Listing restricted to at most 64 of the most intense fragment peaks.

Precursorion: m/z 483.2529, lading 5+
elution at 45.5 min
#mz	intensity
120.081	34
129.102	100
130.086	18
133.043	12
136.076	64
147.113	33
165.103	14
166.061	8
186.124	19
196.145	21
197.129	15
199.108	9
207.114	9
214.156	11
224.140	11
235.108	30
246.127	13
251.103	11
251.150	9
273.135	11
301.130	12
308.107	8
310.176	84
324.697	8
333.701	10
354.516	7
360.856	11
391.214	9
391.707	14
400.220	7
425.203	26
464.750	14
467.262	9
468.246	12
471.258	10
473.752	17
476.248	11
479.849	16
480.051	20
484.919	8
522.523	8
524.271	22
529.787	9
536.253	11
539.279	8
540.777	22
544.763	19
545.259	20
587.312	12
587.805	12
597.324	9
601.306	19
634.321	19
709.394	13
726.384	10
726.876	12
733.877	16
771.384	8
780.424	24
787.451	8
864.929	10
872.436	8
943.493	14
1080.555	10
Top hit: QLKDKADFC[Carbamidomethyl]IIHYAGKVDYK (99%)
PTMs: carbamidomethylation on C9 | Calculated mass: 2411.2308 Da | Error: -1.1 ppm | Backbone bonds with an ion: 12 of 19 | Neutral mass: 2411.228 Da
Matched peaks: imm. F (120.081), y1-H2O (129.102), y1-NH3 (130.086), imm. C(cam) (133.043), imm. Y (136.076), y1 (147.113), internal GK (186.124), internal YA-CO (207.114), a2 (214.156), b2-H2O (224.140), internal YA (235.108), internal IH (251.150), internal HY-CO (273.135), internal HY (301.130), internal FC[Carbamidomethyl] (308.107), y2 (310.176), b6-H2O++ (333.701), y9+++ (360.856), b7-H2O++ (391.214), b7-NH3++ (391.707), b7++ (400.220), y3 (425.203), b8-H2O++ (464.750), b4-H2O (467.262), b4-NH3 (468.246), b8++ (473.752), precursor-NH3^5 (479.849), precursor-NH3^5 isotope (480.051), y4 (524.271), y9++ (540.777), b9-H2O++ (544.763), b9-NH3++ (545.259), y10++ (597.324), b10-H2O++ (601.306), y6 (709.394), b12-H2O++ (726.384), b12-NH3++ (726.876), y12++ (733.877), y7 (780.424), y14++ (864.929), b15-NH3++ (872.436), y8 (943.493), y9 (1080.555)

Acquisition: The sample material stems from Homo sapiens. Sample details: clinical group: histologically normal; time: fetal; material: ovary; extract: basic reversed-phase peptide fractionation; method: basic reversed-phase fractionation, LTQ Orbitrap Elite; fraction: 20. Digestion enzyme: trypsin. Fragmentation | HCD.